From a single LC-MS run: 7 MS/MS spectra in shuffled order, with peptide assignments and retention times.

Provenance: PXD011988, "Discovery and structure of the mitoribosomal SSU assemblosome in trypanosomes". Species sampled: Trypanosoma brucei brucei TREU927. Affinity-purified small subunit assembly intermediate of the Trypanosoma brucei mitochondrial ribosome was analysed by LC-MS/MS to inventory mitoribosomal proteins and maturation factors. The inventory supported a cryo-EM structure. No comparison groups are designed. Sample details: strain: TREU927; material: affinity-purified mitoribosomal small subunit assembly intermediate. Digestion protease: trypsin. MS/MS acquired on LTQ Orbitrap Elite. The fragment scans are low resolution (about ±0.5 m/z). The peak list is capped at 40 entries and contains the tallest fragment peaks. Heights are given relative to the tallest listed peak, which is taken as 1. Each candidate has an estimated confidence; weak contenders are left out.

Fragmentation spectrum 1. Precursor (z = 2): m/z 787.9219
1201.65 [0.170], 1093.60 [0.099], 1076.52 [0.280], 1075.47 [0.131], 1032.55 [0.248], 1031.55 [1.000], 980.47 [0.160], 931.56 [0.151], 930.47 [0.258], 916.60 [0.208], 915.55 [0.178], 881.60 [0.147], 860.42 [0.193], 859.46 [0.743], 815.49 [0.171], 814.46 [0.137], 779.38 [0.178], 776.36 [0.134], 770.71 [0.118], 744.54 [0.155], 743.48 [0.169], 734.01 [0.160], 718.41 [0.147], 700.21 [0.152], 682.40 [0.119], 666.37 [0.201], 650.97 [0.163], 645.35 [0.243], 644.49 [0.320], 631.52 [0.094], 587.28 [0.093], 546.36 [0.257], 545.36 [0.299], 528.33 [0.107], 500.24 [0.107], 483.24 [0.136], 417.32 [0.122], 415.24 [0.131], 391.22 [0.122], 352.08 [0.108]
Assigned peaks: 417.32 [y3+], 545.36 [y4+], 644.49 [y5+], 743.48 [y6+], 915.55 [y8+], 1075.47 [y9+], 631.52 [y10++], 500.24 [b4+], 528.33 [y4-NH3+], 814.46 [y7+ or b7-H2O+]
Call: LLSWC[+57.0215]TAVVQLER
ID confidence: very high
Alternative assignments: none
Recorded at 60.2 min

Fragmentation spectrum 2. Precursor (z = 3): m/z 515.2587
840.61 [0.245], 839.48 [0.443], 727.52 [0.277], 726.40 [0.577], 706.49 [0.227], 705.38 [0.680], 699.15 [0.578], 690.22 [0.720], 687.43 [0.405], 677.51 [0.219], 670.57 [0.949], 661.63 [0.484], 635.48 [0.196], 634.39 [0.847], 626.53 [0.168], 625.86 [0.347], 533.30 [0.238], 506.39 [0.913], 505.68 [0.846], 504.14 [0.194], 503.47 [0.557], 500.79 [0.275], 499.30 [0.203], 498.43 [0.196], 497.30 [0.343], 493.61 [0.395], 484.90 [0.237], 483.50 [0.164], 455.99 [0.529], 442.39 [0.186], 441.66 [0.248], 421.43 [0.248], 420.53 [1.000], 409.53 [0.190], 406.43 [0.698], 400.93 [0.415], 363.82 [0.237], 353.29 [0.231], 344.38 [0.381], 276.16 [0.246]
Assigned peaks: 276.16 [y2+], 533.30 [y4+], 634.39 [y5+], 705.38 [y6+], 353.29 [y6++], 670.57 [y11++], 699.15 [y12++], 726.40 [b6+], 363.82 [b6++], 839.48 [b7+], 420.53 [b7++], 455.99 [b8++], 506.39 [b9++], 635.48 [y5+ isotope], 706.49 [y6+ isotope], 727.52 [b6+ isotope], 840.61 [b7+ isotope]
Call: FGYKTEIATQEEK
ID confidence: very high
Alternative assignments: none
Recorded at 16.2 min

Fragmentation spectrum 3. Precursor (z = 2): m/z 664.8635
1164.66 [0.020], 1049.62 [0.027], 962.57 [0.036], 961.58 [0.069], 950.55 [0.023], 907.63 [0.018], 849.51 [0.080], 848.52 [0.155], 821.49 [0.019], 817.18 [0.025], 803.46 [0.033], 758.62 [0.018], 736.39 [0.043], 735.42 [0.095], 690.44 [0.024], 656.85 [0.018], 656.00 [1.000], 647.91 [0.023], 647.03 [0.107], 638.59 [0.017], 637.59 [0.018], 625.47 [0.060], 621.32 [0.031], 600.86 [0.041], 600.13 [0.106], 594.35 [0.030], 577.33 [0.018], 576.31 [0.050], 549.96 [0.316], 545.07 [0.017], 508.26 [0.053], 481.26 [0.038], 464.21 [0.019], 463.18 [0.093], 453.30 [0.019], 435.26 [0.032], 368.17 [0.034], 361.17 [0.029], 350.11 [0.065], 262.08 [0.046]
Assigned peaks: 262.08 [y2+], 361.17 [y3+], 508.26 [y4+], 621.32 [y5+], 735.42 [y6+], 848.52 [y7+], 961.58 [y8+], 549.96 [y9++], 600.13 [y10++], 368.17 [b3+], 481.26 [b4+], 594.35 [b5+], 821.49 [b7+], 350.11 [b3-H2O+], 463.18 [b4-H2O+], 576.31 [b5-H2O+], 690.44 [b6-H2O+], 803.46 [b7-H2O+], 950.55 [b8-H2O+], 1049.62 [b9-H2O+], 1164.66 [b10-H2O+], 656.00 [parent-H2O++], 736.39 [y6+ isotope], 849.51 [y7+ isotope], 962.57 [y8+ isotope]
Call: ETHLLNLFVDK
ID confidence: very high
Alternative assignments: none
Recorded at 41.9 min

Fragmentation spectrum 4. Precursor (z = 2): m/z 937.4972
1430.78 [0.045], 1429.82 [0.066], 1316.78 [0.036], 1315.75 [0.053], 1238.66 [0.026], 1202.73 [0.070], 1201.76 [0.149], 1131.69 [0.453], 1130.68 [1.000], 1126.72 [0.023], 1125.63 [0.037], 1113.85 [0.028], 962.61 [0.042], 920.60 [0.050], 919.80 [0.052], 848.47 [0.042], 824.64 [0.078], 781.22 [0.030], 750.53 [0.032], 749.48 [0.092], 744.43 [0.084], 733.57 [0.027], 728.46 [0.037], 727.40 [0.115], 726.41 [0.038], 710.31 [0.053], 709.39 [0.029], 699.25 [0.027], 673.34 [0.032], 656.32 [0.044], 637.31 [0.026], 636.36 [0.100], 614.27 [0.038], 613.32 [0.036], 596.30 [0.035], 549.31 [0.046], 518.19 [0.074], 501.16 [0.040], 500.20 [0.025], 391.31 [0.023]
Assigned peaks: 391.31 [y3+], 549.31 [y5+], 636.36 [y6+], 749.48 [y7+], 848.47 [y8+], 962.61 [y9+], 1130.68 [y11+], 1201.76 [y12+], 1315.75 [y13+], 1429.82 [y14+], 673.34 [b6+], 744.43 [b7+], 1125.63 [b11+], 1238.66 [b12+], 656.32 [b6-NH3+], 726.41 [b7-H2O+], 727.40 [b7-NH3+], 637.31 [y6+ isotope], 728.46 [b7-NH3+ isotope], 750.53 [y7+ isotope], 1126.72 [b11+ isotope], 1131.69 [y11+ isotope], 1202.73 [y12+ isotope], 1316.78 [y13+ isotope], 1430.78 [y14+ isotope]
Call: ILSMNNAPANVLSSAMIK
ID confidence: very high
Alternative assignments: none
Recorded at 56.8 min

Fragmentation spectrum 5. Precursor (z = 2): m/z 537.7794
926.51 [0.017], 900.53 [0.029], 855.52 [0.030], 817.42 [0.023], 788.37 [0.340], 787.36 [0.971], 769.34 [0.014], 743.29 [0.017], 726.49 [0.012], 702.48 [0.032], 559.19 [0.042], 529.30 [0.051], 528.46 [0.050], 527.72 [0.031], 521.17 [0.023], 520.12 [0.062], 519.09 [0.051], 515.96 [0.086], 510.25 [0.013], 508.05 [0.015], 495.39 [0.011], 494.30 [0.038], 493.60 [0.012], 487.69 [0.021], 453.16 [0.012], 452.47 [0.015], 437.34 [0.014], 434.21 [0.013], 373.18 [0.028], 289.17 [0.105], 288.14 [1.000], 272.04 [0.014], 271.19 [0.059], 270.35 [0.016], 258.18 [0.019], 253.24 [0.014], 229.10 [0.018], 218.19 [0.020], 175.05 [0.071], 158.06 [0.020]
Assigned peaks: 175.05 [y1+], 288.14 [y2+], 515.96 [y4+], 702.48 [y6+], 817.42 [y7+], 373.18 [b3+], 559.19 [b5+], 787.36 [b7+], 900.53 [b8+], 158.06 [y1-NH3+], 271.19 [y2-NH3+], 788.37 [b7+ isotope]
Call: TRDGELDLR
ID confidence: very high
Alternative assignments: none
Recorded at 8.6 min

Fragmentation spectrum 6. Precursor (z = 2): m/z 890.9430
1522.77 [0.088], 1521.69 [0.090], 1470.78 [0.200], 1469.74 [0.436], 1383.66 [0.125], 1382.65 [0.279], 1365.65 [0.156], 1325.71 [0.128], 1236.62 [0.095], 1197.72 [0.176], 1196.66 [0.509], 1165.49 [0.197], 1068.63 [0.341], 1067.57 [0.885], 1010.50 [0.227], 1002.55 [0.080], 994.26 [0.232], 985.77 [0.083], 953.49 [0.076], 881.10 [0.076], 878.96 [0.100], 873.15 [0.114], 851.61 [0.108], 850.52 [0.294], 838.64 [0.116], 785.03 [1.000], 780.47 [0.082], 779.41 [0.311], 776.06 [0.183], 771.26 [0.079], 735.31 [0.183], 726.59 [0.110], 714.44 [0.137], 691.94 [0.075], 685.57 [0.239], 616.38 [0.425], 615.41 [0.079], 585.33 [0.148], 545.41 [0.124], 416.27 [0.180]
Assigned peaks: 416.27 [y4+], 545.41 [y5+], 616.38 [y6+], 779.41 [y7+], 850.52 [y8+], 1010.50 [y9+], 1067.57 [y10+], 1196.66 [y11+], 1325.71 [y12+], 1382.65 [y13+], 691.94 [y13++], 1469.74 [y14+], 735.31 [y14++], 785.03 [y15++], 585.33 [b6+], 714.44 [b7+], 771.26 [b8+], 1002.55 [b10+], 1165.49 [b11+], 1236.62 [b12+], 1365.65 [b13+], 1521.69 [b15+], 726.59 [y14-H2O++], 776.06 [y15-H2O++], 780.47 [y7+ isotope], 851.61 [y8+ isotope], 1068.63 [y10+ isotope], 1197.72 [y11+ isotope], 1383.66 [y13+ isotope], 1470.78 [y14+ isotope], 1522.77 [b15+ isotope]
Call: LVVSGEEGC[+57.0215]AYAEGVLK
ID confidence: very high
Alternative assignments: none
Recorded at 42.7 min

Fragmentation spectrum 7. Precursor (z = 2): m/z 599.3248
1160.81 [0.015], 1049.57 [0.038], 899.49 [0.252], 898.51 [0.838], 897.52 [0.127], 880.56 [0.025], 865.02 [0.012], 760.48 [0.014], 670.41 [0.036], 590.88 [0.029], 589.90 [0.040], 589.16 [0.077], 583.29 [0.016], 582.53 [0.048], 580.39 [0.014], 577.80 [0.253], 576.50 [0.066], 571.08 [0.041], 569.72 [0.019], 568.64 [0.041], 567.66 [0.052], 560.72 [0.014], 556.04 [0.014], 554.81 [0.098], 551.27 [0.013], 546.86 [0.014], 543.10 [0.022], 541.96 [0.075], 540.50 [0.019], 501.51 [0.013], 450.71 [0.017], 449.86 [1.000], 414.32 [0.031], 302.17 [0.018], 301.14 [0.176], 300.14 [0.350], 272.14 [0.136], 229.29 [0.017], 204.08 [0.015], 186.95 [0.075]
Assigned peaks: 414.32 [y4+], 670.41 [y6+], 898.51 [y8+], 449.86 [y8++], 300.14 [b2+], 897.52 [b7+], 272.14 [a2+ or y5++], 899.49 [y8+ isotope]
Call: LWPMQQIPGK
ID confidence: very high
Alternative assignments: none
Recorded at 40.0 min